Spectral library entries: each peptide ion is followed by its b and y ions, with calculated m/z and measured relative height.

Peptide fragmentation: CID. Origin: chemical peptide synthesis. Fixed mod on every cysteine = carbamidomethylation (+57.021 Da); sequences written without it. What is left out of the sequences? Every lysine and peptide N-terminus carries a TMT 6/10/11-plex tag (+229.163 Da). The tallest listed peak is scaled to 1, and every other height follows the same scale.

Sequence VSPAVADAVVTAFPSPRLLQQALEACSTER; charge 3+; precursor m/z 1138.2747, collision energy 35
- 329.239|0.03 b1
- 416.271|0.06 b2
- 426.679|0.01 y7++
- 492.241|0.01 y4
- 513.323|0.01 b3
- 584.361|0.13 b4
- 646.799|0.02 y11++
- 652.272|0.04 y5
- 683.429|0.10 b5
- 703.341|0.02 y12++
- 723.309|0.13 y6
- 754.466|0.04 b6
- 759.883|0.01 y13++
- 837.933|0.02 y14++
- 852.352|0.05 y7
- 869.493|0.25 b7
- 886.460|0.09 y15++
- 929.976|0.02 y16++
- 940.530|0.07 b8
- 948.033|0.05 b17++
- 965.436|0.07 y8
- 978.502|0.07 y17++
- 1004.575|0.05 b18++
- 1036.473|0.08 y9
- 1039.599|0.14 b9
- 1052.036|0.14 y18++
- 1061.117|0.07 b19++
- 1087.555|0.16 y19++
- 1125.146|0.02 b20++
- 1164.531|0.03 y10
- 1187.613|0.07 y21++
- 1189.176|0.04 b21++
- 1224.694|0.05 b22++
- 1237.147|0.05 y22++
- 1239.715|0.05 b11
- 1272.666|0.84 y23++
- 1281.236|0.03 b23++
- 1292.590|0.11 y11
- 1310.752|0.09 b12
- 1330.179|0.05 y24++
- 1345.758|0.29 b24++
- 1365.698|0.22 y25++
- 1381.276|0.08 b25++
- 1405.674|0.05 y12
- 1415.232|0.08 y26++
- 1450.750|0.08 y27++
- 1457.820|0.09 b13
- 1461.292|0.04 b26++
- 1499.277|0.80 y28++
- 1504.807|0.04 b27++
- 1518.758|0.09 y13
- 1542.793|1.00 y29++
- 1554.873|0.02 b14
- 1619.853|0.17 b29++
- 1641.905|0.04 b15

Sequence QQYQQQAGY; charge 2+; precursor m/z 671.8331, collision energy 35
- 239.103|0.08 y2
- 310.140|0.42 y3
- 358.229|0.08 b1
- 438.198|0.33 y4
- 486.287|0.25 b2
- 566.257|0.42 y5
- 649.351|0.58 b3
- 694.315|0.17 y6
- 777.409|0.83 b4
- 857.379|0.17 y7
- 905.468|0.75 b5
- 1033.526|1.00 b6
- 1104.564|0.08 b7
- 1161.585|0.08 b8

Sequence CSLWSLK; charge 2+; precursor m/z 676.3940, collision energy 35
- 376.276|0.71 y1
- 390.201|0.39 b1
- 477.233|0.43 b2
- 481.797|0.01 y6++
- 489.360|0.49 y2
- 576.392|0.94 y3
- 590.317|0.75 b3
- 762.471|1.00 y4
- 776.396|0.57 b4
- 863.428|0.39 b5
- 875.555|0.35 y5
- 962.587|0.63 y6
- 976.512|0.29 b6

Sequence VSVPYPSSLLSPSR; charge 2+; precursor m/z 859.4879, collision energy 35
- 329.239|0.13 b1
- 359.204|0.02 y3
- 416.271|0.31 b2
- 446.236|0.02 y4
- 515.339|0.30 b3
- 559.320|0.01 y5
- 612.392|0.01 b4
- 672.404|0.01 y6
- 759.436|0.02 y7
- 775.455|0.12 b5
- 846.468|0.01 y8
- 943.521|0.13 y9
- 1046.572|0.02 b8
- 1106.584|0.04 y10
- 1159.656|0.04 b9
- 1203.637|1.00 y11
- 1272.740|0.04 b10
- 1302.705|0.08 y12
- 1359.772|0.05 b11
- 1389.737|0.24 y13
- 1543.857|0.01 b13

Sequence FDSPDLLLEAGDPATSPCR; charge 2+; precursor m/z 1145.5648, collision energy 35
- 377.239|0.01 b1
- 432.202|0.01 y3
- 492.266|0.14 b2
- 579.298|0.04 b3
- 620.282|0.01 y5
- 788.372|1.00 y7
- 791.377|0.17 b5
- 903.399|0.02 y8
- 904.461|0.05 b6
- 960.420|0.02 y9
- 1017.545|0.08 b7
- 1031.458|0.07 y10
- 1130.630|0.05 b8
- 1160.500|0.02 y11
- 1259.672|0.11 b9
- 1273.584|0.04 y12
- 1330.709|0.04 b10
- 1386.668|0.03 y13
- 1387.731|0.02 b11
- 1499.752|0.11 y14
- 1502.758|0.56 b12
- 1614.779|0.01 y15
- 1670.848|0.02 b14
- 1711.832|0.04 y16
- 1798.864|0.09 y17
- 1913.891|0.01 y18

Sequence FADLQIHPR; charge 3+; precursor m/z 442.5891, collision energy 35
- 175.119|0.12 y1
- 205.119|0.07 y3++
- 261.661|0.06 y4++
- 272.172|0.34 y2
- 325.690|0.03 y5++
- 377.239|0.02 b1
- 382.232|0.32 y6++
- 409.231|0.48 y3
- 448.276|0.03 b2
- 475.264|0.02 y8++
- 522.315|0.52 y4
- 527.798|0.22 b7++
- 563.303|1.00 b3
- 576.324|0.08 b8++
- 650.373|0.10 y5
- 676.387|0.21 b4
- 804.445|0.22 b5
- 917.529|0.09 b6

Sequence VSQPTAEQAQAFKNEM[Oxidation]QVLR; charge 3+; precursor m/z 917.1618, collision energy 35
- 329.239|0.33 b1
- 544.329|1.00 b3
- 923.017|0.33 b13++
- 942.509|0.33 b7
- 1044.560|1.00 b15++
- 1103.578|1.00 y17++
- 1211.123|1.00 y19++

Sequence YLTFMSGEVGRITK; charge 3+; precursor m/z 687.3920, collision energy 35
- 295.707|0.05 y3++
- 373.758|0.03 y4++
- 376.276|0.32 y1
- 393.234|0.38 b1
- 402.269|0.03 y5++
- 451.803|0.95 y6++
- 477.323|0.49 y2
- 506.318|0.30 b2
- 516.324|0.05 y7++
- 544.835|0.05 y8++
- 588.351|0.19 y9++
- 590.407|0.49 y3
- 607.365|0.22 b3
- 653.871|0.27 y10++
- 727.405|0.35 y11++
- 735.884|0.16 b11++
- 746.509|0.08 y4
- 754.434|0.30 b4
- 777.929|0.70 y12++
- 792.426|0.03 b12++
- 803.530|0.08 y5
- 834.471|1.00 y13++
- 842.950|0.08 b13++
- 885.474|0.27 b5
- 902.598|0.08 y6
- 972.506|0.08 b6
- 1029.528|0.08 b7
- 1031.641|0.05 y7
- 1088.662|0.05 y8
- 1158.570|0.30 b8
- 1175.695|0.05 y9
- 1257.639|0.05 b9
- 1306.735|0.03 y10

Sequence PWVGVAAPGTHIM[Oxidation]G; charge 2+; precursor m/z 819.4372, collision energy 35
- 336.159|0.03 y3
- 400.192|0.01 y8++
- 473.218|0.07 y4
- 485.245|0.03 y10++
- 513.302|0.06 b2
- 574.265|0.04 y5
- 612.371|0.17 b3
- 631.287|0.06 y6
- 651.861|0.88 b11++
- 656.329|0.04 y13++
- 669.392|0.09 b4
- 708.404|0.48 b12++
- 728.340|0.49 y7
- 768.461|0.40 b5
- 781.921|1.00 b13++
- 799.377|0.13 y8
- 839.498|0.26 b6
- 870.414|0.07 y9
- 910.535|0.90 b7
- 969.482|0.02 y10
- 1007.588|0.02 b8
- 1026.504|0.10 y11
- 1064.609|0.05 b9
- 1125.572|0.03 y12
- 1165.657|0.19 b10
- 1302.716|0.06 b11
- 1311.651|0.02 y13

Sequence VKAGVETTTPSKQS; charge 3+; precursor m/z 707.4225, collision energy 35
- 329.239|0.04 b1
- 343.752|0.03 b2++
- 379.270|0.05 b3++
- 388.229|0.11 y5++
- 407.781|0.12 b4++
- 438.753|0.04 y6++
- 457.315|0.15 b5++
- 521.837|0.35 b6++
- 539.801|0.02 y8++
- 572.361|0.34 b7++
- 591.366|0.10 y3
- 604.322|0.05 y9++
- 622.884|0.32 b8++
- 673.408|0.67 b9++
- 678.398|0.16 y4
- 682.367|0.03 y11++
- 686.497|0.22 b2
- 757.534|0.06 b3
- 765.451|0.03 b11++
- 775.451|1.00 y5
- 814.555|0.02 b4
- 876.499|0.20 y6
- 896.514|0.11 y13++
- 913.624|0.04 b5
- 944.080|0.03 b12++
- 977.547|0.11 y7
- 1042.666|0.05 b6
- 1078.594|0.11 y8
- 1143.714|0.02 b7
- 1207.637|0.05 y9
- 1244.761|0.02 b8
- 1345.809|0.04 b9
- 1363.727|0.01 y11

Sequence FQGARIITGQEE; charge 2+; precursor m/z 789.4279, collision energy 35
- 377.239|0.10 b1
- 451.774|0.04 b6++
- 505.297|0.08 b2
- 508.772|0.12 y9++
- 537.283|0.07 y10++
- 558.840|0.15 b8++
- 562.319|0.05 b3
- 563.231|0.06 y5
- 587.351|0.03 b9++
- 601.312|0.01 y11++
- 633.356|0.06 b4
- 651.380|0.43 b10++
- 676.315|0.03 y6
- 715.901|1.00 b11++
- 902.541|0.04 b6
- 945.500|0.04 y8
- 1015.625|0.16 b7
- 1016.537|0.18 y9
- 1073.559|0.15 y10
- 1116.673|0.05 b8
- 1173.694|0.03 b9
- 1201.617|0.09 y11
- 1301.753|0.03 b10

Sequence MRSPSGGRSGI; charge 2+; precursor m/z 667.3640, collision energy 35
- 361.211|0.03 b1
- 487.262|0.03 y10++
- 517.312|0.17 b2
- 529.790|0.28 b8++
- 573.306|0.03 b9++
- 601.817|1.00 b10++
- 604.344|0.07 b3
- 730.384|0.24 y8
- 817.416|0.31 y9
- 902.472|0.03 b7